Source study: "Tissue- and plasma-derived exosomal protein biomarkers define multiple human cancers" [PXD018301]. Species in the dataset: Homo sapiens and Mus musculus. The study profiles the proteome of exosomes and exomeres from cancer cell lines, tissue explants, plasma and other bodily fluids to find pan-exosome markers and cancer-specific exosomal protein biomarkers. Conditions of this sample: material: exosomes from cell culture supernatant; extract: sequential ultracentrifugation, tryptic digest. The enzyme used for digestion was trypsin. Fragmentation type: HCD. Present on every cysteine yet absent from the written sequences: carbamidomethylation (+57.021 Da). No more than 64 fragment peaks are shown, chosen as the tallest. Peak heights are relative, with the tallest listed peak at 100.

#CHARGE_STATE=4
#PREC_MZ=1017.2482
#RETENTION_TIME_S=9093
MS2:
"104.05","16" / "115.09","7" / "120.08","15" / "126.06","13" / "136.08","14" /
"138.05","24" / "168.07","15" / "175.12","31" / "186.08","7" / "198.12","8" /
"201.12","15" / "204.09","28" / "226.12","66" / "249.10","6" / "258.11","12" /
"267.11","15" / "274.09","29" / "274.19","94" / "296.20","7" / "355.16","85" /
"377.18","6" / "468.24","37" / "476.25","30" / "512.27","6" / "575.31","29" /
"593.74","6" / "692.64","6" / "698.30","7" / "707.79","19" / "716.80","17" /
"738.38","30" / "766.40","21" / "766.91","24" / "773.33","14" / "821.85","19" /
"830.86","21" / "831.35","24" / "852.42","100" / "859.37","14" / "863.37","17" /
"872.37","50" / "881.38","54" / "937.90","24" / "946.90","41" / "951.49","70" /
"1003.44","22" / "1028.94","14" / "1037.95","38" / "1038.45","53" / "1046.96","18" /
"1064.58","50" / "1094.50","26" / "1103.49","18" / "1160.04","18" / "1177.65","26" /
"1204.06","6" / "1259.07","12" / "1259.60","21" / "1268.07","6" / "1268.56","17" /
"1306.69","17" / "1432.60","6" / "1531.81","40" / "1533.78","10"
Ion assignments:
ion	m/z
y1	175.12
y2	274.19
y4	476.25
y5	575.31
y6	738.38
y7	852.42
y8	951.49
y9	1064.58
y10	1177.65
y11	1306.69
y13	1531.81
y13(2+)	766.40
b2	267.11
b7	859.37
b12	1432.60
b12(2+)	716.80
b13(2+)	773.33
b14(2+)	830.86
b15(2+)	881.38
b16(2+)	946.90
b17(2+)	1003.44
b18(2+)	1046.96
b18(3+)	698.30
b19(2+)	1103.49
b20(2+)	1160.04
b22(2+)	1268.07
b2-H2O	249.10
b10-H2O(2+)	593.74
b12-H2O(2+)	707.79
b14-H2O(2+)	821.85
b15-H2O(2+)	872.37
b16-H2O(2+)	937.90
b18-H2O(2+)	1037.95
b18-NH3(2+)	1038.45
b19-H2O(2+)	1094.50
b22-H2O(2+)	1259.07
int. PQ-CO	198.12
int. IS	201.12
int. PQ	226.12
int. QE	258.11
int. EPQ	355.16
int. VNY	377.18
int. PQEL	468.24
immonium M	104.05
immonium Y	136.08
y13(2+) isotope	766.91
b22(2+) isotope	1268.56
Plausible peptides:
1) EHSGRYECQGLDLDTMISLLSEPQELLVNYVSDVR 0.99
Elemental formula: C174H277N47O61S2
Mass error: +4.4 ppm
Protein's organism: Homo sapiens
Precursor neutral mass: 4064.964 Da